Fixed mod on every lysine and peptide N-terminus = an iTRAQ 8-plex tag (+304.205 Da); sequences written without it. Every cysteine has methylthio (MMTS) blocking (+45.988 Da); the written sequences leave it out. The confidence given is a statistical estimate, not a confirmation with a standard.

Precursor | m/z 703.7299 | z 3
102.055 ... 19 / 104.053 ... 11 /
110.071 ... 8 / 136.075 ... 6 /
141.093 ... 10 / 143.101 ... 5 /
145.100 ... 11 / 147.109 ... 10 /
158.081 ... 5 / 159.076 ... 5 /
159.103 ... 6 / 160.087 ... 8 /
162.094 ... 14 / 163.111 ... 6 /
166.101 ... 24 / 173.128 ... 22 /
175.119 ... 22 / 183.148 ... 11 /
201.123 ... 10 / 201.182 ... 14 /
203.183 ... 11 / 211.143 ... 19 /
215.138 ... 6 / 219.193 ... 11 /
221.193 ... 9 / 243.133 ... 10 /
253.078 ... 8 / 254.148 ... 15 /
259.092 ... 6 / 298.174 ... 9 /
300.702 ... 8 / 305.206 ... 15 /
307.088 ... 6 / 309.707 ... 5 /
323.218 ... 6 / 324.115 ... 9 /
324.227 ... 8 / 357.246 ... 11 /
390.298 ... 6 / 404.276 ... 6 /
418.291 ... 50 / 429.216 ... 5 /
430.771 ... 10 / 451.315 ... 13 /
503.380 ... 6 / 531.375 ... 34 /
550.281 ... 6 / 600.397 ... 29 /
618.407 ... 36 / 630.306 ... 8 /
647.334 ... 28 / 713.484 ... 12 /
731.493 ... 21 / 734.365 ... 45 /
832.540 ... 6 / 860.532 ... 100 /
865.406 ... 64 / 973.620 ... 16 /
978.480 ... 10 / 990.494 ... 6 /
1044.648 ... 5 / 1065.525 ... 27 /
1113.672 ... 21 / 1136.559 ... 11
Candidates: {"LLSLELASIMSPLICR": "high"}
Chemical formula: C86[13C]7H165N22[15N]O25S3 | Mass error: -1.7 ppm | Share of listed intensity explained: 73% | Order not shown by the fragments: none
Peak identities: 860.532 b5, 865.406 y7, 418.291 b1, 734.365 y6, 618.407 b3, 531.375 b2, 600.397 b3-H2O, 647.334 y5, 1065.525 y9, 175.119 y1, 173.128 int LS-CO, 731.493 b4, 1113.672 b8-H2O, 102.055 immonium E, 211.143 int PL, 973.620 b6, 713.484 b4-H2O, 183.148 int PL-CO, 1136.559 y10, 104.053 immonium M, 978.480 y8, 201.123 int LS, 243.133 int LE, 324.115 y2, 298.174 int SPL, 630.306 y5-NH3, 324.227 int PLI, 550.281 y4, 390.298 a1, 215.138 int LE-CO, 307.088 y2-NH3, 503.380 a2, 832.540 a5, 429.216 int IMSP, 1044.648 b7, 159.076 int AS

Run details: Organism: Trichinella pseudospiralis. Sample conditions: material: excretory-secretory products of muscle larvae; time: muscle larva stage; isolates mixed: USA, Australia, Russia (2 channels each). The protein sample was treated with trypsin for digestion. Note that the instrument was Q Exactive.